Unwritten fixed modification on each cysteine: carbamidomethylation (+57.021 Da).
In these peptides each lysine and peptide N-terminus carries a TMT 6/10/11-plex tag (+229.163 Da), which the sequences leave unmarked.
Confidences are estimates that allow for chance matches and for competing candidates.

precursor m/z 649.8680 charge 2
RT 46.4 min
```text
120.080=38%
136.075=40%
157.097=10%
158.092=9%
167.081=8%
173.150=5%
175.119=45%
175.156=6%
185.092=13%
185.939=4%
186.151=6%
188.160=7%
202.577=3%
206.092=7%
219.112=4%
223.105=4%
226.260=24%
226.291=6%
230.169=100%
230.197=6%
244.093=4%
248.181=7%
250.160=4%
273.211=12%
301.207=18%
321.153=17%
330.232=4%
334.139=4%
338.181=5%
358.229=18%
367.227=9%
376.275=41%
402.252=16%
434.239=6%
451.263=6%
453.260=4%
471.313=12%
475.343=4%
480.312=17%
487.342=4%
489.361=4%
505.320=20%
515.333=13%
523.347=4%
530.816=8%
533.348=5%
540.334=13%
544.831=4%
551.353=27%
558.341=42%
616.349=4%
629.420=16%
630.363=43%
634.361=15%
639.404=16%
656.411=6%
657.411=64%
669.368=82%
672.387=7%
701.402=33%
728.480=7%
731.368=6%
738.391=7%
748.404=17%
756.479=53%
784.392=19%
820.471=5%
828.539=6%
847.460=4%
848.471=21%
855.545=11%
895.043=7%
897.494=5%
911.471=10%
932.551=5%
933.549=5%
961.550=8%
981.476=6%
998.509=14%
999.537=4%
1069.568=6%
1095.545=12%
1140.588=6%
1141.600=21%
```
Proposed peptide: ATLN(deam)AFLYR (high, 99%)
Chemical formula: C58[13C]4H96N13[15N]O16 | Precursor error: -1.4 ppm | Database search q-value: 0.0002 | Measured neutral mass: 1297.721 Da
Assignments: imm(F) at 120.080 | imm(Y) at 136.075 | y1-NH3 at 158.092 | y1 at 175.119 | cleaved tag at 230.169 | a1 at 273.211 | b1 at 301.207 | y2-NH3 at 321.153 | internal-N(deam)AF at 334.139 | y2 at 338.181 | b2 at 402.252 | y3-NH3 at 434.239 | y3 at 451.263 | a3 at 487.342 | b3 at 515.333 | b4 at 630.363 | y5 at 669.368 | b5 at 701.402 | y6 at 784.392 | a6 at 820.471 | b6 at 848.471 | y7 at 897.494 | b7 at 961.550 | y8 at 998.509

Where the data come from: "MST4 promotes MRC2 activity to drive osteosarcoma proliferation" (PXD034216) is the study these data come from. The sample comes from Homo sapiens. Cleaved with trypsin. The mass spectrometer used was Orbitrap Fusion, with HCD as the fragmentation method.